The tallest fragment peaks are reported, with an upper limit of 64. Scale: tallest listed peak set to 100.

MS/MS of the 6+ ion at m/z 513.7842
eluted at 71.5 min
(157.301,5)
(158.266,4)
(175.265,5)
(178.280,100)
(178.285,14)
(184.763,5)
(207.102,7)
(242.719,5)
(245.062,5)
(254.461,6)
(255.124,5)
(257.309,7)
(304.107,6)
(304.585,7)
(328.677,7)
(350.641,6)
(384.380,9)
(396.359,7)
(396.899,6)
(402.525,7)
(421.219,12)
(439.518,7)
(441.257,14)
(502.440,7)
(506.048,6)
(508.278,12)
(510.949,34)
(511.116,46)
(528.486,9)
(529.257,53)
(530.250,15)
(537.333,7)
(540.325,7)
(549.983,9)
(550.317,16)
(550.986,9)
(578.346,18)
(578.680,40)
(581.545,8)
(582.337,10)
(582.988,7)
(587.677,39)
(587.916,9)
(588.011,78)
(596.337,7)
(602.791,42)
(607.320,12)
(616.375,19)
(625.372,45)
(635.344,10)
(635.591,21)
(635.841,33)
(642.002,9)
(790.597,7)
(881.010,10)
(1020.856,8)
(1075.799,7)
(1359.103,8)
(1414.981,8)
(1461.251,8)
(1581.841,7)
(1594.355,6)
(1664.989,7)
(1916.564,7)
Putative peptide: GRLNVLAHVLGKPYEIIFSEFQHAPNK (confidence 90%)
Modifications: none | Chemical formula: C143H221N39O37 | Calculated monoisotopic mass: 3076.6611 Da | Precursor mass error: +0.2 ppm | Cleavages seen: 8 of 26 | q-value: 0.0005 | From protein: 2-oxoglutarate dehydrogenase E1 component (odhA, P23129) | Taxon: Bacillus subtilis
Interpreted peaks: 421.219 -> y7++, 441.257 -> b4, 510.949 -> prec-NH3^6, 511.116 -> prec-NH3^6 iso1, 529.257 -> y9++, 537.333 -> b10++, 540.325 -> b5, 549.983 -> b15+++, 550.317 -> b15+++ iso1, 587.677 -> b16+++, 588.011 -> b16+++ iso1, 602.791 -> y10++, 625.372 -> b17+++, 881.010 -> b16++

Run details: The sample was prepared from Bacillus subtilis subsp. subtilis str. 168. Sample details: strain: 168; material: cells, soluble proteome; treatment: in-cell crosslinking with DSSO; extract: crosslinked peptides enriched by cation exchange and size exclusion chromatography. The digesting enzyme was trypsin. Run on Orbitrap Fusion Lumos.